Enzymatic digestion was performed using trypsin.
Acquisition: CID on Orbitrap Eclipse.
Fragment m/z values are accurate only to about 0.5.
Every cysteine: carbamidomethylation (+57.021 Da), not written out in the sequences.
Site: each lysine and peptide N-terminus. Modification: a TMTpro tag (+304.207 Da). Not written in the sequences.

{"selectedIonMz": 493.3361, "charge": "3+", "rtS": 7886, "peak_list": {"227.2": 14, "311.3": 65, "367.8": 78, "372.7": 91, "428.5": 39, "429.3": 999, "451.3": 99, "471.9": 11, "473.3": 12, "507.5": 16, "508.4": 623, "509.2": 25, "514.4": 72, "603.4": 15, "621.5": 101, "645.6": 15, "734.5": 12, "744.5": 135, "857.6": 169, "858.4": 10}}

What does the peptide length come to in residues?
Its length is 8 residues.

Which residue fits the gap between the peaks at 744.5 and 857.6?
The separation is 113.1, consistent with leucine or isoleucine (L/I) at residue mass 113.1.

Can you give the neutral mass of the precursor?
From (m/z − 1.00728) × 3 we get 1476.986 Da.

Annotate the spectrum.
- y1 +K, 451.3
- y2 +G, 508.4
- y3 +L, 621.5
- y3++, 311.3
- y4 +I, 734.5
- y4++, 367.8
- b4, 744.5
- b4++, 372.7
- b5 +I, 857.6
- b5++, 429.3
- y2 13C, 509.2
- b5 13C, 858.4

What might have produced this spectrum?
INLVILGK
ID confidence: 99%
Competing matches: none in contention

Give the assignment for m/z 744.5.
The ion at m/z 744.5 is b4, corresponding to the first 4 residues (INLV), charge 1+.

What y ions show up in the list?
y1, y2, y3 and y4.